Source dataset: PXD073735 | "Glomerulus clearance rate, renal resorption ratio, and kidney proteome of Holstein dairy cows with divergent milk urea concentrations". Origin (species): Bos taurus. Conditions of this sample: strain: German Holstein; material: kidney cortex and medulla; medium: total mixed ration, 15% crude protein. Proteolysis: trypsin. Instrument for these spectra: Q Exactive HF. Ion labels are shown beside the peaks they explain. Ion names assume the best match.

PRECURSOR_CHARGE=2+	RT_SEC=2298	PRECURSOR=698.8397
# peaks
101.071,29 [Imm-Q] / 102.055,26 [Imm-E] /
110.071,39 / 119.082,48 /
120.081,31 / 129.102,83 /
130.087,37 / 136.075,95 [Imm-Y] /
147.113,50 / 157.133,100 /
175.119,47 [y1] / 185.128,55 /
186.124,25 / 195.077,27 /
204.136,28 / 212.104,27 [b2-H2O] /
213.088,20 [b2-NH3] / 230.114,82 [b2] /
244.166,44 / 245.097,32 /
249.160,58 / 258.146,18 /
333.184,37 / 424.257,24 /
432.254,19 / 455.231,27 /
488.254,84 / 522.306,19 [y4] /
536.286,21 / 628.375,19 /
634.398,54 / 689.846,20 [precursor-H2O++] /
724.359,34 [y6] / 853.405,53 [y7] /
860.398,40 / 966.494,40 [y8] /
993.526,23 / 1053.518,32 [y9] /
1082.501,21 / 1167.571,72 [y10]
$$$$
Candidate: TQNSLESDYLAR
Reliability: firm
Alternatives: none
Modified residues: none | Elemental formula: C58H93N17O23 | Intensity explained: 36% | Bond coverage: 7 of 11 | Protein: AP2-associated protein kinase 1 (AAK1, H2XJE8) | Protein's organism: Bos taurus | Measured neutral mass: 1395.665 Da | Order taken from the database: T1-Q2, S7-D8, Y9-A11